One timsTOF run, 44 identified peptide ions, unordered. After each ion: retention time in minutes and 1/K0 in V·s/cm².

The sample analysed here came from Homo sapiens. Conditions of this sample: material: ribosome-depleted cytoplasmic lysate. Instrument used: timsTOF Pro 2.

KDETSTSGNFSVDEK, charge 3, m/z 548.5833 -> 1/K0 0.784, RT 22.4 min
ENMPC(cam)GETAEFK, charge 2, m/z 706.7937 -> 1/K0 0.956, RT 39.2 min
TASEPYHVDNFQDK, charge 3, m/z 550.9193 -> 1/K0 0.820, RT 34.6 min
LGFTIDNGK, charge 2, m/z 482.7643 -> 1/K0 0.776, RT 65.4 min
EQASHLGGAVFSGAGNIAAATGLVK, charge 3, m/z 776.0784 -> 1/K0 1.092, RT 83.6 min
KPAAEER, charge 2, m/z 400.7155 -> 1/K0 0.738, RT 1.2 min
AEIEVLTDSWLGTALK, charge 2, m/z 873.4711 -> 1/K0 1.164, RT 104.3 min
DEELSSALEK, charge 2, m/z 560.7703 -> 1/K0 0.877, RT 41.9 min
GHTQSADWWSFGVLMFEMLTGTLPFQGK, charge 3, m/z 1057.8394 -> 1/K0 1.078, RT 106.7 min
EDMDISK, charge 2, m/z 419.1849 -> 1/K0 0.763, RT 18.9 min
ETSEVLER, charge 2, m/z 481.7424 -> 1/K0 0.793, RT 20.6 min
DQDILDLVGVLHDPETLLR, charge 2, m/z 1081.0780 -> 1/K0 1.282, RT 104.9 min
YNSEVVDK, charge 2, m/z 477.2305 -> 1/K0 0.763, RT 16.0 min
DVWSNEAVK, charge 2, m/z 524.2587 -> 1/K0 0.841, RT 41.2 min
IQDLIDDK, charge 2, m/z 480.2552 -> 1/K0 0.824, RT 39.8 min
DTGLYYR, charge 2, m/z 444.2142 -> 1/K0 0.784, RT 33.9 min
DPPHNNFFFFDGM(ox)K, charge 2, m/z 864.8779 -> 1/K0 1.062, RT 78.6 min
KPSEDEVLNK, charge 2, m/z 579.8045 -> 1/K0 0.866, RT 15.4 min
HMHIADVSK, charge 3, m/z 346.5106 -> 1/K0 0.718, RT 15.2 min
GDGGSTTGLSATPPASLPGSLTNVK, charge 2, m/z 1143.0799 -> 1/K0 1.229, RT 76.7 min
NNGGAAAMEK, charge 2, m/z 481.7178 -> 1/K0 0.780, RT 9.6 min
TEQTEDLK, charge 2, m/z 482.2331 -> 1/K0 0.801, RT 12.1 min
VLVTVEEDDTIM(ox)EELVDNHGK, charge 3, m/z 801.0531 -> 1/K0 1.005, RT 74.8 min
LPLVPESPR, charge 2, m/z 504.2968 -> 1/K0 0.859, RT 57.7 min
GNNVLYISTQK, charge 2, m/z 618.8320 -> 1/K0 0.916, RT 46.2 min
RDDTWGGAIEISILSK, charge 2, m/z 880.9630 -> 1/K0 1.095, RT 86.4 min
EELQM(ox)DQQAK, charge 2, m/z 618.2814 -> 1/K0 0.896, RT 12.1 min
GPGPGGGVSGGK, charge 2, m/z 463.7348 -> 1/K0 0.761, RT 10.8 min
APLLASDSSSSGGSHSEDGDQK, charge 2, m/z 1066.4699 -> 1/K0 1.228, RT 22.1 min
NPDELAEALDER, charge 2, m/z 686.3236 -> 1/K0 0.962, RT 60.4 min
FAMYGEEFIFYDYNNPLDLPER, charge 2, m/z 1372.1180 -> 1/K0 1.361, RT 104.7 min
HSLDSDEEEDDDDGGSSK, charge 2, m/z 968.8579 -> 1/K0 1.111, RT 11.4 min
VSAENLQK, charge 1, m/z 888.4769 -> 1/K0 1.180, RT 72.9 min
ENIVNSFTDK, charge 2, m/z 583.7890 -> 1/K0 0.891, RT 50.4 min
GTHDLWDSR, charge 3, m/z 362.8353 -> 1/K0 0.697, RT 29.8 min
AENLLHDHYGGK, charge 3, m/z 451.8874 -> 1/K0 0.722, RT 20.9 min
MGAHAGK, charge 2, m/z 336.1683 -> 1/K0 0.691, RT 1.4 min
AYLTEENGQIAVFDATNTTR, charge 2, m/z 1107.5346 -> 1/K0 1.178, RT 75.5 min
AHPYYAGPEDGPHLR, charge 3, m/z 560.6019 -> 1/K0 0.848, RT 34.0 min
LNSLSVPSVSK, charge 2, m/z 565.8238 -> 1/K0 0.858, RT 58.5 min
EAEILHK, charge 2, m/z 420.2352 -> 1/K0 0.742, RT 15.0 min
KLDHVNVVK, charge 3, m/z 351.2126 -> 1/K0 0.723, RT 15.6 min
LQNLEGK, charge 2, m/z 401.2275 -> 1/K0 0.757, RT 15.8 min
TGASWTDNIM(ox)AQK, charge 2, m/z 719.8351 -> 1/K0 0.964, RT 43.4 min